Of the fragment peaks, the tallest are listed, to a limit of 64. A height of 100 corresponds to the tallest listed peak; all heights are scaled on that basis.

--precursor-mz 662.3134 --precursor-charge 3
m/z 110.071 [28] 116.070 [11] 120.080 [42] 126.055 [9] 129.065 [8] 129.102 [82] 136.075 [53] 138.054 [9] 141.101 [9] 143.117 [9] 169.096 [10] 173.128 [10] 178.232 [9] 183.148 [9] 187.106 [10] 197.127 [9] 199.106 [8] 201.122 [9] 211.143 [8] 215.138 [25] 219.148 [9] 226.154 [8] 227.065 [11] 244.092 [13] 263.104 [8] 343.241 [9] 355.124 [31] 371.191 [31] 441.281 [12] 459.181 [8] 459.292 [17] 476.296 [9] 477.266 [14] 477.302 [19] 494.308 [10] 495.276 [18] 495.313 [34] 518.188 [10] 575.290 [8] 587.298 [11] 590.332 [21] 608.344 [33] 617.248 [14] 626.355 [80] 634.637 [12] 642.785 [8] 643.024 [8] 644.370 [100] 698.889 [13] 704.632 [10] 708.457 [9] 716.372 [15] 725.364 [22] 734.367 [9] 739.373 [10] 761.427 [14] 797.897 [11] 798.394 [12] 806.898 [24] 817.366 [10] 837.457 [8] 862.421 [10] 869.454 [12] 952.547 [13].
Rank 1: EDQYYLRVTTVASHTSD, probability 0.90
Precursor error: +0.5 ppm | Matched intensity: 22% | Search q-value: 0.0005 | Source protein: Clusterin (CLU, P10909) | Position in protein: 379-395 | Organism: Homo sapiens | Precursor neutral mass: 1983.918 Da
Ion assignments: 110.071 = imm H, 136.075 = imm Y, 227.065 = b2-18, 355.124 = b3-18, 459.181 = y4, 518.188 = b4-18, 587.298 = y11(2+), 617.248 = y6, 725.364 = y13(2+), 797.897 = y14-18(2+), 798.394 = y14-17(2+), 806.898 = y14(2+), 817.366 = y8, 862.421 = y15-17(2+)

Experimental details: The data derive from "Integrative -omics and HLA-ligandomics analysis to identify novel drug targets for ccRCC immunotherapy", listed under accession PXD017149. The material is from Homo sapiens. Sample conditions: material: tumor tissue; clinical group: clear cell renal cell carcinoma; extract: HLA class II peptides (Tü39 and L243 immunoprecipitation). Digestion protocol: none (no protease). Mass spectrometer LTQ Orbitrap, fragmentation HCD.